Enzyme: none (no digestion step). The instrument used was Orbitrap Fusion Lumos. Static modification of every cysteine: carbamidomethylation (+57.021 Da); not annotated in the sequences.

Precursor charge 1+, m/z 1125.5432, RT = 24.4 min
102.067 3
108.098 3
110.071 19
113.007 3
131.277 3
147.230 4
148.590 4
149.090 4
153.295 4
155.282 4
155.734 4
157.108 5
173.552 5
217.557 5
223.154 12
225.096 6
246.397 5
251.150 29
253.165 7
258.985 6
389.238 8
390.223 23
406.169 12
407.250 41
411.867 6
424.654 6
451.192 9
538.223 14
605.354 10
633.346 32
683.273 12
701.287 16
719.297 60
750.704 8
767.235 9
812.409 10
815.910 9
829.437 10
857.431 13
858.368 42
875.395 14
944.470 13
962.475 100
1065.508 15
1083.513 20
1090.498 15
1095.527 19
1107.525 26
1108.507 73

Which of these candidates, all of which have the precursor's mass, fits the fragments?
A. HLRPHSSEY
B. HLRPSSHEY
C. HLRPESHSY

C

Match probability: 99%
Fragment matches: 110.071 imm(H), 223.154 a2, 225.096 internal SH, 251.150 b2, 406.169 y3, 407.250 b3, 451.192 internal PESH, 538.223 internal PESHS, 633.346 b5, 701.287 y6-H2O, 719.297 y6, 829.437 a7, 857.431 b7, 858.368 y7-NH3, 875.395 y7, 944.470 b8, 1107.525 prec-H2O, 1108.507 prec-NH3